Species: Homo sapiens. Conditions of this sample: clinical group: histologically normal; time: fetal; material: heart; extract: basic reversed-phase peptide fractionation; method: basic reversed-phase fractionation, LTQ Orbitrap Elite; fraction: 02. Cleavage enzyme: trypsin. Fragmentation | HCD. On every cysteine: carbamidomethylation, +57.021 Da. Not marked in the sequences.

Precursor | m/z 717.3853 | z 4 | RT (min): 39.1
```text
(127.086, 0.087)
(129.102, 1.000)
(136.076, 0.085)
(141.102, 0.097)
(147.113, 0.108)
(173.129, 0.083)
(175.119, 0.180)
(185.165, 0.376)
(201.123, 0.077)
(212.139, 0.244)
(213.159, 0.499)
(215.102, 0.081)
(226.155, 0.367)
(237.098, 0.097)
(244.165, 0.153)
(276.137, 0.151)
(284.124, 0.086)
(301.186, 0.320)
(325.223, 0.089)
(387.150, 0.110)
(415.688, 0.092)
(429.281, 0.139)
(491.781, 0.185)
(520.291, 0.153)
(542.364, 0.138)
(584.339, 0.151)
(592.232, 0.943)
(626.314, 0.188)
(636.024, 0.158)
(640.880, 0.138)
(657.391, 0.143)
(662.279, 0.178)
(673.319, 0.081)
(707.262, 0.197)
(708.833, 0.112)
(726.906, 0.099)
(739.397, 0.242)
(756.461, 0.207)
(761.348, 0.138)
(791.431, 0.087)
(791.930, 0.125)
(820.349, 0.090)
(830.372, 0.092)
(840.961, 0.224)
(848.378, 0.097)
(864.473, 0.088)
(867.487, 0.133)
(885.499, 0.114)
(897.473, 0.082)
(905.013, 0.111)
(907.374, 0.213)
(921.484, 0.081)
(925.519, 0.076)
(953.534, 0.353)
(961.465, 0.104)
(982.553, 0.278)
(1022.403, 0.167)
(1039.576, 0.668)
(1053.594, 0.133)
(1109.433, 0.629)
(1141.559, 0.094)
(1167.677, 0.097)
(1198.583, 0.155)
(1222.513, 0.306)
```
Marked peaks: 129.102 is y1-H2O+, 147.113 is y1+, 173.129 is int. SL-CO, 201.123 is int. SL, 212.139 is b2-CH4SO+, 215.102 is int. DV, 226.155 is y2-H2O+, 244.165 is y2+, 276.137 is b2+, 284.124 is int. GPE, 301.186 is y3+, 325.223 is int. PKV, 387.150 is int. GDVD, 415.688 is b8-H2O++, 429.281 is y4+, 491.781 is y9++, 520.291 is y10++, 542.364 is y5+, 584.339 is y11++, 626.314 is int. PKVEGD, 636.024 is y18+++, 640.880 is y12++, 657.391 is y6+, 662.279 is b6+, 726.906 is y14++, 756.461 is y7+, 761.348 is b7+, 791.431 is y15++, 791.930 is y15++ 13C, 830.372 is b8-H2O+, 840.961 is y16++, 848.378 is b8+, 864.473 is y25+++, 867.487 is y8-H2O+, 885.499 is y8+, 905.013 is y17++, 953.534 is y18++, 961.465 is b9+, 982.553 is y9+, 1039.576 is y10+, 1053.594 is y20++, 1167.677 is y11+
ID: M[Oxidation]KGDVDVSLPKVEGDLKGPEVDIKGPK (0.99)
Mods: oxidation on M1
Chemical formula: C125H212N32O42S
Calculated mass: 2865.5158 Da
Precursor mass error: -1.3 ppm
Intensity explained: 61%
Bonds covered: 21 of 26
Protein: Neuroblast differentiation-associated protein AHNAK (AHNAK, Q09666)
Protein's organism: Homo sapiens
Measured neutral mass: 2865.512 Da
Residues the ladder does not order: M1-K2, G3-D6, G14-D15